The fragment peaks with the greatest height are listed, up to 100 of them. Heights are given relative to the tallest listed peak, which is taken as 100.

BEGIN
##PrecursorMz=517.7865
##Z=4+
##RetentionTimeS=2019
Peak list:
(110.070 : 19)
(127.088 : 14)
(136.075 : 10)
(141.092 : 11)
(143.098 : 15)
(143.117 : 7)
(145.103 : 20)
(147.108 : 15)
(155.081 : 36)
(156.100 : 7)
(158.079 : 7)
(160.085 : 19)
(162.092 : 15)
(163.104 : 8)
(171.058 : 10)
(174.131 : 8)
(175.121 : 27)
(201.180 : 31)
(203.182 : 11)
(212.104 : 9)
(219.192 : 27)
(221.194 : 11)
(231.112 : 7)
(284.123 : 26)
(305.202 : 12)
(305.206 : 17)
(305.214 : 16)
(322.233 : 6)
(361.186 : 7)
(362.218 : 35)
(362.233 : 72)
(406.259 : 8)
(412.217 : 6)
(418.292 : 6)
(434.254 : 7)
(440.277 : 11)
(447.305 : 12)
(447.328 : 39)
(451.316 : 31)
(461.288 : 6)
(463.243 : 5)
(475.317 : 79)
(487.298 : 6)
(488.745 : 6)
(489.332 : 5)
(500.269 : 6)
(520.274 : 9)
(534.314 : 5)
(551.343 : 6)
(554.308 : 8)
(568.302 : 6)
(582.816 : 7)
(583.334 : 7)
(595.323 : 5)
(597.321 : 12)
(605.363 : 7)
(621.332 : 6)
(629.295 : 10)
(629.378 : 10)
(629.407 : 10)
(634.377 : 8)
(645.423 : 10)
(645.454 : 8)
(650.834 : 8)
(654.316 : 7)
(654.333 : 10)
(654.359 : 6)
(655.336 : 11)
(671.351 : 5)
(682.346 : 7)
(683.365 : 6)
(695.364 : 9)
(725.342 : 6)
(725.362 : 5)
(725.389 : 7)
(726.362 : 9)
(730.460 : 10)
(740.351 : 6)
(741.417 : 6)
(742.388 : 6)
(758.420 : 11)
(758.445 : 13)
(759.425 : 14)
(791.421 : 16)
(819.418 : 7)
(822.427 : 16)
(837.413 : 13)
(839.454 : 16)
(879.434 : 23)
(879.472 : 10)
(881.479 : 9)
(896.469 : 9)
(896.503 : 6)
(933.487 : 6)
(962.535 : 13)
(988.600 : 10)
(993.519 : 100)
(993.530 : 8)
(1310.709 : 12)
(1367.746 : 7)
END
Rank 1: [iTRAQ8plex]-GLPGEFGLPGPAGPRGER
Probability: 0.99
Chemical formula: C85[13C]7H146N27[15N]O26
Error: +0.0 ppm
Matched intensity: 38%
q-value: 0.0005
From protein: Collagen alpha-2(I) chain (Col1a2, Q01149)
Position in protein: 580-597
Taxon: Mus musculus
What each peak is: 175.121 y1+, 284.123 int. PGE, 305.214 tag ion, 361.186 y3+, 362.233 b1+, 447.328 a2+, 475.317 b2+, 488.745 y10-NH3++, 597.321 y5-NH3+, 654.333 y6-NH3+, 671.351 y6+, 725.362 y7-NH3+, 742.388 y7+, 758.445 b5+, 822.427 y8-NH3+, 839.454 y8+, 879.434 y9-NH3+, 896.469 y9+, 962.535 b7+, 993.519 y10+, 1310.709 y13+

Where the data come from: The sample comes from Mus musculus. Sample conditions: material: cultured fibroblast cells; time: 24 h treatment; medium: DMEM with 10% fetal bovine serum; mixed in run: normal NIH-3T3 and Ras-transformed NIH-3T3 cells treated with vehicle (DMSO), geldanamycin, PU-H71 or pochoxime A. Peptides were produced with trypsin as the protease. Spectra were acquired on TripleTOF 5600.